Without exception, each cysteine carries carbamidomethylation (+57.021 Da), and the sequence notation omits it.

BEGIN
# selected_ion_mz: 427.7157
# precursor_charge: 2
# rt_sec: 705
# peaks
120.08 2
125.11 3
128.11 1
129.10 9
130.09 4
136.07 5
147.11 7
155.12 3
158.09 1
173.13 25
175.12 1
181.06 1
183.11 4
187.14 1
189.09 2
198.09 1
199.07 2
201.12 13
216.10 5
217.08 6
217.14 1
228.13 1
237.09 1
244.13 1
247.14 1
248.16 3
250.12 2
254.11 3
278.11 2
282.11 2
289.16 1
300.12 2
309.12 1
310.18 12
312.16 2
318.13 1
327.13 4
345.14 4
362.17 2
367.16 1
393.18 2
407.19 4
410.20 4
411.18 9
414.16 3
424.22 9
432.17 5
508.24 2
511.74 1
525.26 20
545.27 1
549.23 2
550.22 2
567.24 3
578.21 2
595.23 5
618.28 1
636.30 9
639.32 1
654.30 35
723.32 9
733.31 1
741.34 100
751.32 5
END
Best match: LSETNYK (confidence 99%)
Modified residues: none | Chemical formula: C37H59N9O14 | Mass error: -1.5 ppm | Bond coverage: 6 of 6 | Observed mass: 853.417 Da | Order not fixed by the main ion series: none
Ions assigned: 741.34 (y6), 654.30 (y5), 173.13 (a2), 525.26 (y4), 201.12 (b2), 310.18 (y2), 723.32 (y6-H2O), 129.10 (y1-H2O), 424.22 (y3), 636.30 (y5-H2O), 147.11 (y1), 217.08 (int. SE), 136.07 (imm Y), 216.10 (int. TN), 432.17 (int. SETN), 183.11 (b2-H2O), 130.09 (y1-NH3), 327.13 (int. ETN-H2O), 345.14 (int. ETN), 407.19 (y3-NH3), 189.09 (int. SE-CO), 199.07 (int. SE-H2O), 250.12 (int. NY-CO), 508.24 (y4-NH3), 300.12 (int. SET-H2O), 362.17 (y6-H2O++), 278.11 (int. NY), 312.16 (b3-H2O), 198.09 (int. TN-H2O), 318.13 (int. SET)

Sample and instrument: organism=Caenorhabditis elegans. Conditions of this sample: material: embryos; treatment: heat stress (26 °C); extract: GFP-Trap immunoprecipitation. Peptides were produced with trypsin as the protease. The measurements used Orbitrap Exploris 480 as the mass spectrometer and HCD for fragmentation.